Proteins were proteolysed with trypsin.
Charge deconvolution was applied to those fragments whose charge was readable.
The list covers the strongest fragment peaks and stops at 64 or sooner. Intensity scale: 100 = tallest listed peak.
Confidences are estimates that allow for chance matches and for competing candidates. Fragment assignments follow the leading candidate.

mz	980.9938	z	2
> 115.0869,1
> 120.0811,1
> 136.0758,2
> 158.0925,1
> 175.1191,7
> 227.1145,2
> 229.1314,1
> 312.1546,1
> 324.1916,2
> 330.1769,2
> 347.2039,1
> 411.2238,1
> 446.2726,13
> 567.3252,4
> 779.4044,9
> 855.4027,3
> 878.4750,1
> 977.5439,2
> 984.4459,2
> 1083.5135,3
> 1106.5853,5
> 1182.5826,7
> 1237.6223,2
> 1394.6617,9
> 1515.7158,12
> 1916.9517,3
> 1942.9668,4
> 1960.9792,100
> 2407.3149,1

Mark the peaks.
136.0758 imm(Y) | 158.0925 y1-NH3 | 175.1191 y1 | 229.1314 y2-NH3 | 312.1546 int(PDV) | 324.1916 b3 | 330.1769 y3-NH3 | 347.2039 y3 | 411.2238 b4 | 446.2726 y4 | 567.3252 b5 | 779.4044 b7 | 855.4027 y7 | 878.4750 b8 | 977.5439 b9 | 984.4459 y8 | 1083.5135 y9 | 1106.5853 b10 | 1182.5826 y10 | 1237.6223 b11 | 1394.6617 y12 | 1515.7158 b13 | 1960.9792 prec

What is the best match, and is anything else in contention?
[-17.0265]-QLVSRPDVVEMYDVTAR, probability 99%

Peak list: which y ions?
y1, y3, y4, y7, y8, y9, y10 and y12.

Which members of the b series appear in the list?
b3, b4, b5, b7, b8, b9, b10, b11 and b13.

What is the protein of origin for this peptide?
Splicing factor 3B subunit 2 (LOC118275614, A0A9R0DE32, Spodoptera frugiperda), residues 432 to 448; it is shared, with other genes numbering 1.

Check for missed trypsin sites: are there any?
None were missed.